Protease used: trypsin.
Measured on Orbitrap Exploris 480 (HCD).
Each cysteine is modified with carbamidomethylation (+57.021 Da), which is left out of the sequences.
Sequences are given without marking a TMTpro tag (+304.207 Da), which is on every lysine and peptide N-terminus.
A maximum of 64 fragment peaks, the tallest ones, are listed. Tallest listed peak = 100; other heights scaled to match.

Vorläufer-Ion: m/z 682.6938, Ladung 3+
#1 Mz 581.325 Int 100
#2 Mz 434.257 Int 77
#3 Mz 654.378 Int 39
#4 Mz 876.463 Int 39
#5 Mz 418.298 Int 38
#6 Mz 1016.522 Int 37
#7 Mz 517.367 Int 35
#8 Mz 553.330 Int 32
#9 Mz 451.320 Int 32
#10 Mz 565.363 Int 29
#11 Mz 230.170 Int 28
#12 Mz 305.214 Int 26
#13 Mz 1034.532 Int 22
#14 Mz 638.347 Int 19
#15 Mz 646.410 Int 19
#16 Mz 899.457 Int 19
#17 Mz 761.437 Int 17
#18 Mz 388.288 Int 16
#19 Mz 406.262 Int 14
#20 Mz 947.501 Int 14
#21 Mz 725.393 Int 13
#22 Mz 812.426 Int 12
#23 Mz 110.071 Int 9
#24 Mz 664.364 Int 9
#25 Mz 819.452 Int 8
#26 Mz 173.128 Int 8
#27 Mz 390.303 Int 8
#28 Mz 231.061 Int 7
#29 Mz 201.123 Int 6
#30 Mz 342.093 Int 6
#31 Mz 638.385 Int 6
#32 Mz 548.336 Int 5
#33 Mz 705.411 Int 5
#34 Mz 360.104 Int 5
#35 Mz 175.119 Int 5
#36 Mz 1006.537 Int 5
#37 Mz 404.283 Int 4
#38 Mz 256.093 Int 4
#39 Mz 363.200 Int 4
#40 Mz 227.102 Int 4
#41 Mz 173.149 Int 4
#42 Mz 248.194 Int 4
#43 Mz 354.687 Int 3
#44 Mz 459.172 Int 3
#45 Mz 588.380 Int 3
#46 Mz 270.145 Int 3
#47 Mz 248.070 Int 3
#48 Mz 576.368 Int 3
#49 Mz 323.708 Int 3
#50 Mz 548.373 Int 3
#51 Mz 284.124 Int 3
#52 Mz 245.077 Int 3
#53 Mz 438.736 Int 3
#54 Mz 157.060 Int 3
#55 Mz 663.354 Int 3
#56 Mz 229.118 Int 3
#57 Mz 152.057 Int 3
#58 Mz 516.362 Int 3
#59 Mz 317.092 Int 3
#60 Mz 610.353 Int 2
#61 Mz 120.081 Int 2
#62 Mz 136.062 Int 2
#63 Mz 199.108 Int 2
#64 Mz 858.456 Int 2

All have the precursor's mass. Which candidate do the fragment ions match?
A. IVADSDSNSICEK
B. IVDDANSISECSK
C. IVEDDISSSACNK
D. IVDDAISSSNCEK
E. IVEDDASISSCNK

E

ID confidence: 99%
Marked peaks: 876.463 [b5] | 418.298 [b1] | 1016.522 [b7-H2O] | 517.367 [b2] | 451.320 [y1] | 565.363 [y2] | 305.214 [tag ion] | 1034.532 [b7] | 646.410 [b3] | 899.457 [y5] | 761.437 [b4] | 947.501 [b6] | 725.393 [y3] | 812.426 [y4] | 173.128 [int SI-CO] | 390.303 [a1] | 231.061 [int DD] | 201.123 [int SI] | 342.093 [int EDD-H2O] | 548.336 [y2-NH3] | 360.104 [int EDD] | 1006.537 [a7] | 363.200 [y3(2+)] | 354.687 [y3-NH3(2+)] | 459.172 [int VEDD] | 248.070 [int SC] | 245.077 [int ED] | 229.118 [int VE] | 858.456 [b5-H2O]